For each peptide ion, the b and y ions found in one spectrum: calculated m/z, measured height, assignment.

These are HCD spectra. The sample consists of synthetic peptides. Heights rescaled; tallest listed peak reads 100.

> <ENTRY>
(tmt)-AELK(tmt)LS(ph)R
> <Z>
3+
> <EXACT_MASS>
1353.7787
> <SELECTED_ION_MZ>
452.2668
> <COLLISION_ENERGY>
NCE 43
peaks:
175.119=40 <y1>
301.207=40 <b1>
430.250=100 <b2>
450.800=63 <b4++>
507.342=6 <b5++>
543.334=53 <b3>
925.543=12 <y5>

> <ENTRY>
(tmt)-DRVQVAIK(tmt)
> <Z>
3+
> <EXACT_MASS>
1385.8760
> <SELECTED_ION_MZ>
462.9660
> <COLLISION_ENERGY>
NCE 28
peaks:
245.184=3 <y2++>
251.153=24 <b2++>
300.687=9 <b3++>
345.197=10 <b1>
364.716=17 <b4++>
376.276=100 <y1>
414.250=15 <b5++>
449.769=34 <b6++>
489.360=80 <y2>
501.298=3 <b2>
506.311=16 <b7++>
521.850=22 <y7++>
560.397=97 <y3>
600.367=17 <b3>
659.465=32 <y4>
728.425=6 <b4>
787.524=6 <y5>
827.494=6 <b5>
886.592=8 <y6>
898.531=14 <b6>
1011.615=11 <b7>

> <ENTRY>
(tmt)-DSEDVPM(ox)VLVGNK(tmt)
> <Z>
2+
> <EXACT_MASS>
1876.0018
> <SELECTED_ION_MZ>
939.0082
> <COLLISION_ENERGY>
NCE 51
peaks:
345.197=37 <b1>
376.276=12 <y1>
432.229=16 <b2>
490.319=5 <y2>
547.340=12 <y3>
561.272=23 <b3>
646.409=5 <y4>
676.299=100 <b4>
759.493=2 <y5>
775.367=9 <b5>
872.420=3 <b6>

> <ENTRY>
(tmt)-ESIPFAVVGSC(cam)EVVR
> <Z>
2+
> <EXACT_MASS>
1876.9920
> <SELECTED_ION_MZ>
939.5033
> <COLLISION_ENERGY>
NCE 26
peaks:
175.119=11 <y1>
359.213=17 <b1>
373.256=6 <y3>
446.245=24 <b2>
559.329=91 <b3>
662.329=3 <y5>
803.450=6 <b5>
806.383=11 <y7>
874.487=9 <b6>
905.451=13 <y8>
973.556=13 <b7>
1004.519=9 <y9>
1072.624=9 <b8>
1075.556=5 <y10>
1319.678=100 <y12>
1432.762=7 <y13>
1519.794=10 <y14>
1604.819=3 <b13>
1703.888=4 <b14>

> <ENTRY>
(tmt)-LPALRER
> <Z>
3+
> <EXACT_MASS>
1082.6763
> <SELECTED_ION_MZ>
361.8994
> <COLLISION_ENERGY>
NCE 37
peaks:
175.119=30 <y1>
287.177=3 <y4++>
304.162=16 <y2>
322.696=3 <y5++>
343.254=100 <b1>
371.222=65 <y6++>
390.768=4 <b5++>
440.307=7 <b2>
511.344=28 <b3>
624.428=2 <b4>
644.384=3 <y5>
741.437=10 <y6>

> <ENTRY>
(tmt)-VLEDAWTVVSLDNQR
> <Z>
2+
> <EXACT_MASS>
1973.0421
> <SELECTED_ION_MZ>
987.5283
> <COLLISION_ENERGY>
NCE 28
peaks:
175.119=22 <y1>
329.239=66 <b1>
417.220=93 <y3>
442.323=32 <b2>
532.247=12 <y4>
571.365=29 <b3>
645.331=8 <y5>
686.392=100 <b4>
732.363=33 <y6>
757.429=33 <b5>
831.432=29 <y7>
930.500=22 <y8>
943.509=30 <b6>
1031.548=35 <y9>
1044.556=20 <b7>
1143.625=19 <b8>
1217.627=23 <y10>
1242.693=28 <b9>
1288.664=76 <y11>
1403.691=28 <y12>
1532.734=21 <y13>
1557.836=27 <b12>
1645.818=19 <y14>

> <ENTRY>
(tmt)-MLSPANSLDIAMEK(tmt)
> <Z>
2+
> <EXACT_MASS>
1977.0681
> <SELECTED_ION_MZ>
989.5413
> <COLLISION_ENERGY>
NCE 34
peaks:
361.211=73 <b1>
376.276=50 <y1>
474.295=74 <b2>
505.318=24 <y2>
561.327=100 <b3>
636.359=31 <y3>
707.396=39 <y4>
709.382=4 <y11++>
729.417=10 <b5>
752.898=1 <y12++>
820.480=41 <y5>
843.460=12 <b6>
930.492=9 <b7>
935.507=18 <y6>
1043.576=5 <b8>
1048.591=9 <y7>
1135.623=11 <y8>
1158.603=30 <b9>
1249.666=7 <y9>
1271.687=10 <b10>
1320.703=5 <y10>
1342.724=9 <b11>
1417.756=33 <y11>
1473.764=3 <b12>
1504.788=13 <y12>
1602.807=4 <b13>
1617.872=7 <y13>

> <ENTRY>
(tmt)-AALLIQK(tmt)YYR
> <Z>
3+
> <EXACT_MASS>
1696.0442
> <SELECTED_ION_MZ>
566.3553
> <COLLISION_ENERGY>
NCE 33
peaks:
175.119=100 <y1>
301.207=21 <b1>
338.182=9 <y2>
372.244=17 <b2>
429.755=6 <y4++>
485.328=40 <b3>
493.785=9 <y5++>
501.246=8 <y3>
550.327=16 <y6++>
598.413=81 <b4>
598.910=85 <b7++>
606.869=10 <y7++>
663.411=14 <y8++>
680.442=58 <b8++>
698.929=26 <y9++>
711.497=15 <b5>
761.974=60 <b9++>
986.562=6 <y5>

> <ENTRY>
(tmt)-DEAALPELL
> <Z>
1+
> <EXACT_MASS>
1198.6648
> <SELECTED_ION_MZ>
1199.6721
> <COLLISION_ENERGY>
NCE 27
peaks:
345.197=2 <b1>
471.281=4 <y4>
474.240=4 <b2>
545.277=8 <b3>
584.365=2 <y5>
616.314=32 <b4>
729.398=100 <b5>
826.451=2 <b6>
955.493=9 <b7>
1068.578=11 <b8>

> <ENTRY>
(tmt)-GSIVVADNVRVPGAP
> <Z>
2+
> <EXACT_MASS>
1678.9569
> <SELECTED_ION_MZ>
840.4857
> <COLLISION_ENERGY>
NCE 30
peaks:
116.071=6 <y1>
287.192=9 <b1>
341.182=29 <y4>
374.224=14 <b2>
487.308=41 <b3>
586.376=48 <b4>
620.864=58 <b10++>
670.398=47 <b11++>
685.445=40 <b5>
695.420=9 <y7>
747.435=13 <b13++>
756.482=18 <b6>
782.954=100 <b14++>
809.463=94 <y8>
871.509=76 <b7>
924.490=19 <y9>
995.527=30 <y10>
1094.595=32 <y11>
1193.664=28 <y12>

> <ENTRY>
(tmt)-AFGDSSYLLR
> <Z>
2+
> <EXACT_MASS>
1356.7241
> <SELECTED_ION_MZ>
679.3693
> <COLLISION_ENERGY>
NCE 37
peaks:
175.119=100 <y1>
288.203=9 <y2>
301.207=47 <b1>
401.287=6 <y3>
448.276=16 <b2>
505.297=8 <b3>
564.350=5 <y4>
620.324=64 <b4>
651.382=6 <y5>
707.356=14 <b5>
738.414=93 <y6>
794.388=59 <b6>
853.441=5 <y7>
910.463=18 <y8>
957.452=60 <b7>
1057.531=31 <y9>
1070.536=31 <b8>
1183.620=16 <b9>

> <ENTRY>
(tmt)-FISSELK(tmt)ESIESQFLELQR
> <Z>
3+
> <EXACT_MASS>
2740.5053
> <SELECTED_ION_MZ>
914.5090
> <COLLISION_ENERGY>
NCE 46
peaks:
175.119=67 <y1>
303.178=13 <y2>
377.239=100 <b1>
416.262=41 <y3>
490.323=36 <b2>
545.304=11 <y4>
577.355=26 <b3>
632.389=20 <b7++>
658.388=7 <y5>
664.387=20 <b4>
696.911=17 <b8++>
740.427=21 <b9++>
793.429=45 <b5>
796.969=7 <b10++>
805.457=8 <y6>
861.490=16 <b11++>
905.006=6 <b12++>
906.513=20 <b6>
933.515=4 <y7>
969.035=5 <b13++>
1020.547=16 <y8>
1149.590=5 <y9>
1349.706=7 <y11>